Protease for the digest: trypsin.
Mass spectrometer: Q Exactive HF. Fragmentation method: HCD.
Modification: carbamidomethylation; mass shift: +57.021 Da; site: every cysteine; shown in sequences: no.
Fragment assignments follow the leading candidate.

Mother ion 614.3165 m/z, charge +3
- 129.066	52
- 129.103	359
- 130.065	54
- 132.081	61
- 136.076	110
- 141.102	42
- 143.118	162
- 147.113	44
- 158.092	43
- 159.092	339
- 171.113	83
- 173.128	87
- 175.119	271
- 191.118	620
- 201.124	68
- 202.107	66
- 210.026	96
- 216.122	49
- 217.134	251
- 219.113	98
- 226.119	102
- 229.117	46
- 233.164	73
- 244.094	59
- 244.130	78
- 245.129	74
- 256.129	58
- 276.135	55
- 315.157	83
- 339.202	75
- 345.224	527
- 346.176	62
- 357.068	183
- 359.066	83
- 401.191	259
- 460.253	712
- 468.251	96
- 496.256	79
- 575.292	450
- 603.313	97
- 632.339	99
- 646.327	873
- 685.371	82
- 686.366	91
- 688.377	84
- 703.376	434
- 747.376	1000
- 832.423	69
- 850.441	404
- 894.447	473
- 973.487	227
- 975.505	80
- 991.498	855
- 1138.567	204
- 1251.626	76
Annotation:
  175.119 y1 +R
  345.224 y3 +AV
  460.253 y4 +D
  646.327 y5 +W
  747.376 y6 +T
  894.447 y7 +F
  991.498 y8 +P
  496.256 y8^2+
  1138.567 y9 +F
  219.113 b2 +AF
  703.376 b6
  850.441 b7 +F
  158.092 y1-NH3
  315.157 y5-NH3^2+
  973.487 y8-H2O
  685.371 b6-H2O
  191.118 a2
  143.118 internal AV-CO
  171.113 internal AV
  217.134 internal FP-CO
  244.094 internal QD
  244.130 internal DK
  245.129 internal FP
  276.135 internal FQ
  346.176 internal PFT
  159.092 immonium W
Peptide call: AFQDKLFPFTWDAVR (confident)
Mods: none | Molecular formula: C89H125N21O22 | Theoretical neutral mass: 1839.9308 Da | Explained intensity: 72% | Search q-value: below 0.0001 | Neutral mass: 1839.928 Da